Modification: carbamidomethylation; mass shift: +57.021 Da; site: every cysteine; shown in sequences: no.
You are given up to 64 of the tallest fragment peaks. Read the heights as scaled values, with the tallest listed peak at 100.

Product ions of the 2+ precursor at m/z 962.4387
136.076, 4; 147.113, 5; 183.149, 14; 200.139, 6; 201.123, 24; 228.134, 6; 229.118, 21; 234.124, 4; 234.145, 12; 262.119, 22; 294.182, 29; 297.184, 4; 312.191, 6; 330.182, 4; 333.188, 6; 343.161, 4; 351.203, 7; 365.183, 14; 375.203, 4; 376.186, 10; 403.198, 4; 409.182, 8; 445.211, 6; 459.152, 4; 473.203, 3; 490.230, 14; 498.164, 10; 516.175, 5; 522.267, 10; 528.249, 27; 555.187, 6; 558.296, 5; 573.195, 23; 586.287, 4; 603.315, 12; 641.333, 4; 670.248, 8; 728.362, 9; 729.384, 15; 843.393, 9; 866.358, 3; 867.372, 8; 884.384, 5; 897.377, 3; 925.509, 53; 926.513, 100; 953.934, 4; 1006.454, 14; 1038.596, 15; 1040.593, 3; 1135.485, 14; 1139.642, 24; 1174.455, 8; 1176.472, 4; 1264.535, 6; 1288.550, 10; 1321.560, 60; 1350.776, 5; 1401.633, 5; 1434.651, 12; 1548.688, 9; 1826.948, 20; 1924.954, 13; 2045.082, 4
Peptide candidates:
1. DLFNLGEEYDSIYMSK (near certain)
PTMs: none; Formula: C86H126N18O30S; Theoretical neutral mass: 1922.8608 Da; Precursor error: +1.1 ppm; Matched intensity: 35%; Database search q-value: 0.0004; Species: Nematostella vectensis; Observed mass: 1922.863 Da
Annotated peaks: 147.113 y1 | 234.145 y2 | 365.183 y3 | 528.249 y4 | 641.333 y5 | 728.362 y6 | 843.393 y7 | 1006.454 y8 | 1264.535 y10 | 1321.560 y11 | 1434.651 y12 | 1548.688 y13 | 229.118 b2 | 376.186 b3 | 490.230 b4 | 603.315 b5 | 473.203 b4-NH3 | 586.287 b5-NH3 | 201.123 a2 | 375.203 int LFN | 136.076 imm Y

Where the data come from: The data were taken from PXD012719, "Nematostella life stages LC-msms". The sample under study is from Nematostella vectensis. Proteolysis was carried out with trypsin. The measurements were made on Q Exactive. Note that fragments of known charge are reported as if singly charged.